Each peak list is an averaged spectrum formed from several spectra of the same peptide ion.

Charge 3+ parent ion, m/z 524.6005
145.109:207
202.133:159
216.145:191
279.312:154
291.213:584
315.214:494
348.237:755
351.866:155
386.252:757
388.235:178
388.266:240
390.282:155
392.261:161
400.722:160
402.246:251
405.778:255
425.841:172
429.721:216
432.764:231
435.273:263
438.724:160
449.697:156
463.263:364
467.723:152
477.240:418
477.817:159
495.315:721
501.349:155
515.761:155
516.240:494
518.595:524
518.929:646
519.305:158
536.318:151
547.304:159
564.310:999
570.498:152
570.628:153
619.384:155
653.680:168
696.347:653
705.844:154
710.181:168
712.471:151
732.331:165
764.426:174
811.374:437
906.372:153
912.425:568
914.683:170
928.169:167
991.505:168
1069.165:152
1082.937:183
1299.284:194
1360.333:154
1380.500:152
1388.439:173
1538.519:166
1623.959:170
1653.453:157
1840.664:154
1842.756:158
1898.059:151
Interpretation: (+144.10)-AVAHHTDC(+57.02)TFIR
Estimated probability: 99%
Modifications: an iTRAQ 4-plex tag on the N-terminus and carbamidomethylation on C8
Molecular formula: C65[13C]3H106N21[15N]O19S
Calculated monoisotopic mass: 1570.7796 Da
Explained intensity: 34%
Bonds covered: 8 of 11
Fragment matches: 386.25 (b3) | 696.35 (y5) | 518.93 (precursor-NH3+++) | 912.43 (y7) | 518.60 (precursor-H2O+++) | 315.21 (b2) | 516.24 (y8-H2O++) | 811.37 (y6) | 435.27 (y3) | 429.72 (b7-H2O++) | 145.11 (tag ion) | 216.15 (b1) | 438.72 (b7++) | 536.32 (y4)

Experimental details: Species sampled: Plasmodium falciparum. The experiment used HCD for fragmentation.